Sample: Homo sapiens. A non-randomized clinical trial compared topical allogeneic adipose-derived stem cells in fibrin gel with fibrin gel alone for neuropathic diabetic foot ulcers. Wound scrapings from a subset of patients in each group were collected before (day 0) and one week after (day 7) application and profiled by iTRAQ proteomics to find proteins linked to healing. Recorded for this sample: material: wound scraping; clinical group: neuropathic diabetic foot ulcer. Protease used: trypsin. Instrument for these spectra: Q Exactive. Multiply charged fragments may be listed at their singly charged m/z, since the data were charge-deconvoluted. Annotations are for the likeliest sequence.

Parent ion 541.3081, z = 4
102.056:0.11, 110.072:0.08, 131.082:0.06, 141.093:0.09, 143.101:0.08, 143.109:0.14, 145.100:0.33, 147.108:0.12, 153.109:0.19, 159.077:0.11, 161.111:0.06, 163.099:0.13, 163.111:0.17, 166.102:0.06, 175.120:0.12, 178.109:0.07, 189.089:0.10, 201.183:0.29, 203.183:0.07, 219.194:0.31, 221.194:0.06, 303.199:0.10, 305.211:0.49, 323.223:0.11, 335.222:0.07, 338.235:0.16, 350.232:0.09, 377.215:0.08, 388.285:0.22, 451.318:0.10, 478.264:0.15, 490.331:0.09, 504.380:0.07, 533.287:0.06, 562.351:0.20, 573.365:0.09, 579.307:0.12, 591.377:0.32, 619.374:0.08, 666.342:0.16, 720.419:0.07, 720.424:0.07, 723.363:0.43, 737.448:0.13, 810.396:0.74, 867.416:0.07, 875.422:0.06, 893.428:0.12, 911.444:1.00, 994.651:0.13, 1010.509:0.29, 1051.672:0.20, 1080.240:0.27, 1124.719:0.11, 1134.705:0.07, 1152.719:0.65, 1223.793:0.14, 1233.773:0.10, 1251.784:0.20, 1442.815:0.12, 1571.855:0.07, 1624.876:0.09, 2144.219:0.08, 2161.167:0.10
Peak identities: {"y1": 175.120, "y3": 377.215, "y4": 478.264, "y5": 579.307, "y6": 666.342, "y7": 723.363, "y8": 810.396, "y9": 911.444, "y10": 1010.509, "y11": 1442.815, "y12": 1571.855, "b2": 159.077, "b3": 591.377, "b4": 720.419, "b5": 1152.719, "b6": 1251.784, "y9-H2O": 893.428, "b3-H2O": 573.365, "b5-H2O": 1134.705, "b6-H2O": 1233.773, "a2": 131.082, "a5": 1124.719, "a6": 1223.793, "internal-GK[iTRAQ8plex]": 490.331, "internal-K[iTRAQ8plex]E": 562.351, "internal-GK[iTRAQ8plex]E": 619.374, "internal-K[iTRAQ8plex]EK[iTRAQ8plex]": 994.651, "internal-GK[iTRAQ8plex]EK[iTRAQ8plex]": 1051.672, "imm. E": 102.056, "intact tag": 305.211}
Best hit: TGK[iTRAQ8plex]EK[iTRAQ8plex]VTSGSTTTTR
Conf.: 99%
Alternatives: none
Modified residues: an iTRAQ 8-plex tag on K3 and an iTRAQ 8-plex tag on K5 | Precursor mass error: -6.0 ppm | Cleavages seen: 12 of 14 | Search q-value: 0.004 | Residues the ladder does not order: T1-G2